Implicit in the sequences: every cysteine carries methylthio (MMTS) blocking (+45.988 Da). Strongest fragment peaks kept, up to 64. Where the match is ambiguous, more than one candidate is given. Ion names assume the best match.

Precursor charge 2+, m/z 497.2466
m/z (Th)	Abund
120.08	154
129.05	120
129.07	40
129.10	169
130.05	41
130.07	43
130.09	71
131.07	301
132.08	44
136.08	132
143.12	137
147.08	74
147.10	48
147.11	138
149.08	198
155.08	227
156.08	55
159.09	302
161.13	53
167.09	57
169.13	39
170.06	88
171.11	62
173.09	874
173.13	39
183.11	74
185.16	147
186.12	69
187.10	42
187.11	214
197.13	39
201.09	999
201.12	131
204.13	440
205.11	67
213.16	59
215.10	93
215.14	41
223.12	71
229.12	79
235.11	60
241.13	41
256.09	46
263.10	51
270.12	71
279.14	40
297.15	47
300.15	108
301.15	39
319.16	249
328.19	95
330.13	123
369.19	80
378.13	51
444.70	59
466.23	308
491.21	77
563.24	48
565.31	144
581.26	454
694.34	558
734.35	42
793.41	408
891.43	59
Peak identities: {"147.11": "y1", "204.13": "y2", "319.16": "y3", "466.23": "y4", "581.26": "y5", "694.34": "y6", "793.41": "y7", "201.09": "b2", "300.15": "b3", "129.10": "y1-H2O", "130.09": "y1-NH3", "186.12": "y2-H2O", "187.11": "y2-NH3", "301.15": "y3-H2O", "563.24": "y5-H2O", "173.09": "a2", "185.16": "VL-CO internal", "201.12": "EV-CO internal", "213.16": "VL internal", "229.12": "EV internal", "235.11": "DF-CO internal", "263.10": "DF internal", "328.19": "VLD internal", "378.13": "DFD internal", "491.21": "LDFD internal", "120.08": "imm(F)"}
Interpretation: AEVLDFDGK
Confidence in the match: confident
PTMs: none
Chemical formula: C44H68N10O16
Explained intensity: 65%
Bond coverage: 7 of 8
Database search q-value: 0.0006
Protein match: Uncharacterized protein (AXG93_4225s1010, A0A176WRP2)
Organism: Marchantia polymorpha
Peptide ends: one end was not made by the enzyme
Order not fixed by the main ion series: A1-E2

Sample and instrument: The sample was obtained from Marchantia polymorpha. Cleaved with trypsin. Data were collected with HCD fragmentation on Orbitrap Exploris 480.